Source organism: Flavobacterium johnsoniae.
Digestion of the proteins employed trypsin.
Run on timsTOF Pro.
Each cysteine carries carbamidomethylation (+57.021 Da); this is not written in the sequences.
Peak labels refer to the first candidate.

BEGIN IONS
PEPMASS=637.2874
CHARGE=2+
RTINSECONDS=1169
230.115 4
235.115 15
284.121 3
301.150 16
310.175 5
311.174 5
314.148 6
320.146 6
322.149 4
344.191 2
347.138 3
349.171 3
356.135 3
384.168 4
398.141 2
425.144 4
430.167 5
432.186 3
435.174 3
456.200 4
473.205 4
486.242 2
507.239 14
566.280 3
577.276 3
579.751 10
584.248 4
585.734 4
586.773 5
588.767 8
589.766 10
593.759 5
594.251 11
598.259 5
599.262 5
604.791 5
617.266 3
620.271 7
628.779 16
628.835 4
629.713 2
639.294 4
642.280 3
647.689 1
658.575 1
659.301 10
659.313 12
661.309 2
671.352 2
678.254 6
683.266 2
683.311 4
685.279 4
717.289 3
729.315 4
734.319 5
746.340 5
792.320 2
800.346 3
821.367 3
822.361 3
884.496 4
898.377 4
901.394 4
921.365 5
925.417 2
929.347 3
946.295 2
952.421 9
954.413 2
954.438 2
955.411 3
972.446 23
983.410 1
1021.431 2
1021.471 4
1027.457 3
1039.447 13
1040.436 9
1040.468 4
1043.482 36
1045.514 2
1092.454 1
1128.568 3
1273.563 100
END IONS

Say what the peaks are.
349.17 [y3+ +DSK], 507.24 [y5+ +SA], 821.37 [y8+ +GAW], 952.42 [y9+ +M], 1039.45 [y10+ +S], 588.77 [y11++ +H], 235.12 [b2+ +PH], 322.15 [b3+ +S], 384.17 [b7++], 925.42 [b9+ +SA], 1040.44 [b10+ +D], 746.34 [y7-H2O+], 1021.43 [y10-H2O+], 579.75 [y11-H2O++], 435.17 [b4-H2O+], 628.78 [p-NH3++], 1273.56 [p+], 347.14 [int(SMGA)], 356.14 [int(HSM)]

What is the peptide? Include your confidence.
PHSMGAWSADSK - very high, 99%